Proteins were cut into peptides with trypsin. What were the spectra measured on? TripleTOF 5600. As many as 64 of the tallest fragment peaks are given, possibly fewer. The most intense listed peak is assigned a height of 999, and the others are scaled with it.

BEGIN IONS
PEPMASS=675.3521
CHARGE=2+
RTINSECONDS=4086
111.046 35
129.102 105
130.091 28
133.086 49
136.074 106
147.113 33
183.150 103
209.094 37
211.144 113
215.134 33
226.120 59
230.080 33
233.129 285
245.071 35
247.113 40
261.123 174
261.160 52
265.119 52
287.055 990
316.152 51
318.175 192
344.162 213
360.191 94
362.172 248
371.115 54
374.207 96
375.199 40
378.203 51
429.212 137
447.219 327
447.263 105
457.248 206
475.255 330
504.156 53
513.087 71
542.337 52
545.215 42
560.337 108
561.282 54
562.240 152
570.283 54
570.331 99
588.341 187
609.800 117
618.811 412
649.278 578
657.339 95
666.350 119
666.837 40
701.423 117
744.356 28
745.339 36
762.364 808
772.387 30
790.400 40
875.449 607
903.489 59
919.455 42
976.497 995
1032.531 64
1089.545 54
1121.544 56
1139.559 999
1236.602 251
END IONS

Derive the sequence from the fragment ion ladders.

The precursor ion at m/z 675.3521 carries charge 2+, so its neutral mass is 1348.690 Da.

The y ladder begins at 19.018 (water plus a proton) and is read from the C-terminus:
y1 147.113: +128.095 = K
y3 318.175: +171.062 = a gap (could be G + N, in either order)
y4 447.219: +129.044 = E
y5 562.240: +115.021 = D
y6 649.278: +87.038 = S
y7 762.364: +113.086 = L/I
y8 875.449: +113.085 = L/I
y9 976.497: +101.048 = T
y10 1139.559: +163.062 = Y
y11 1236.602: +97.043 = P
From the last y ion to the intact peptide (MH+): 113.09 = L/I

b series, reading in from the N-terminus, initial value a proton (1.007):
b2 211.144: +210.137 = a gap (could be L/I + P, in either order)
b3 374.207: +163.063 = Y
b4 475.255: +101.048 = T
b5 588.341: +113.086 = L/I
b6 701.423: +113.082 = L/I
b8 903.489: +202.066 = a gap (could be A + M, or D + S, in either order)
b9 1032.531: +129.042 = E
b10 1089.545: +57.014 = G
Subtracting water and the last b ion from MH+: 242.14 = a gap (could be E + L/I, or K + N, in either order)

Given the precursor mass, the b ion at 1089.545 and the y ion at 147.113 break bonds that are 114.05 apart: N

Peptide match LPYTLLSDEGNK; calc. mass 1348.687 Da. Caveat: nothing in these steps tells L from I.

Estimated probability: 99%
Ions assigned: 129.102 y1-H2O, 136.074 Imm-Y, 147.113 y1, 183.150 a2, 211.144 b2, 233.129 int. PY-CO, 261.123 int. PY, 265.119 int. YT, 316.152 int. LSD, 318.175 y3, 344.162 int. PYT-H2O, 360.191 int. YTL-H2O, 362.172 int. PYT, 374.207 b3, 378.203 int. YTL, 429.212 y4-H2O, 447.219 y4, 447.263 a4, 457.248 b4-H2O, 475.255 b4, 545.215 y5-NH3, 561.282 y10-H2O^2+, 562.240 y5, 570.283 y10^2+, 570.331 b5-H2O, 588.341 b5, 609.800 y11-H2O^2+, 618.811 y11^2+, 649.278 y6, 666.350 prec-H2O^2+, 666.837 prec-NH3^2+, 701.423 b6, 744.356 y7-H2O, 745.339 y7-NH3, 762.364 y7, 875.449 y8, 903.489 b8, 976.497 y9, 1032.531 b9, 1089.545 b10, 1121.544 y10-H2O, 1139.559 y10, 1236.602 y11